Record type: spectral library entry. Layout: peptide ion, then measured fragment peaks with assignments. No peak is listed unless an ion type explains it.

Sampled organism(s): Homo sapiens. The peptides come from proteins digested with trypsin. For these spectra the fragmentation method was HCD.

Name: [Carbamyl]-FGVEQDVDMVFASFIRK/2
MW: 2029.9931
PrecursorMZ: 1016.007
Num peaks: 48
101.072 10 imm(Q)
102.055 10 imm(E)
120.081 50 imm(F)
129.102 28 y1-18
130.087 8 y1-17
147.113 15 y1
157.097 18 int(GV)
163.087 16 a1
191.082 25 b1
201.123 9 int(VE-28)
229.118 15 int(VE)
240.098 20 int(EQ-18)
244.092 11 int(QD)
248.103 95 b2
258.108 17 int(EQ)
286.139 16 int(GVE)
303.214 22 y2
319.177 56 a3
347.172 70 b3
355.124 21 int(EQD-18)
373.135 21 int(EQD)
414.199 9 int(GVEQ)
416.299 11 y3
458.186 10 int(QDVD)
472.206 7 int(VEQD)
476.213 22 b4
563.370 25 y4
650.399 46 y5
719.295 17 b6
721.437 47 y6
769.884 11 y13-17^2
778.396 16 y13^2
818.361 13 b7
833.914 11 y14-18^2
842.925 21 y14^2
868.505 100 y7
892.465 9 y15^2
920.970 34 y16^2
933.385 13 b8
967.577 40 y8
1007.489 37 parent-17^2
1098.616 55 y9
1213.642 82 y10
1312.710 37 y11
1427.736 42 y12
1538.786 9 y13-17
1555.806 22 y13
1684.834 18 y14
Match probability: 99%